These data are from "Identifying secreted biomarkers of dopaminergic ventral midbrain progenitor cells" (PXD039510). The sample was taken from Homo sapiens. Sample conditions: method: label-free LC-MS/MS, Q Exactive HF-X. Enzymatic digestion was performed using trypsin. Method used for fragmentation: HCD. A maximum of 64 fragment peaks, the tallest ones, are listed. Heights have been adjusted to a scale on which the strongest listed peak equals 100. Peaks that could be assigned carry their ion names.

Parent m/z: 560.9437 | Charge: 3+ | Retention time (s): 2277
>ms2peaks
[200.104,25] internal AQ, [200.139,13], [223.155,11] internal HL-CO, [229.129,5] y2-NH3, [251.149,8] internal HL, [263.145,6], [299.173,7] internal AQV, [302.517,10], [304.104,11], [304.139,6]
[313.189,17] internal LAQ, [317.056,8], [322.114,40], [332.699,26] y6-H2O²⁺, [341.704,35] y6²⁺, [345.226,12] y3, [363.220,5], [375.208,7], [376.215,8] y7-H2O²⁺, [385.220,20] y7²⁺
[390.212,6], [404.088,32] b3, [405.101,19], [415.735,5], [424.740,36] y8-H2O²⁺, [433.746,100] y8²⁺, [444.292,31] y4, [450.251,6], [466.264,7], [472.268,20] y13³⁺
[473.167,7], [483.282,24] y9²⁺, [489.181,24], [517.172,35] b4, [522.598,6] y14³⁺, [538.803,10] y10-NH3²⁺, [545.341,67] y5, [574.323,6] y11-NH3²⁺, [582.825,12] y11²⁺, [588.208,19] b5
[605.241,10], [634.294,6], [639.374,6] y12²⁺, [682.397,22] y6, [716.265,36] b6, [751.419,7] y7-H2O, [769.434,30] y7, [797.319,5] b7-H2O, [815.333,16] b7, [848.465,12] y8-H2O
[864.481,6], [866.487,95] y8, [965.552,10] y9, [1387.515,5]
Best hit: DC[Trioxidation]HLAQVPSHTVVAR
Match probability: 85%
Not ruled out: none
Precursor mass error: +2.6 ppm | Share of listed intensity explained: 80% | Measured neutral mass: 1679.809 Da | Order not fixed by the main ion series: V13-R15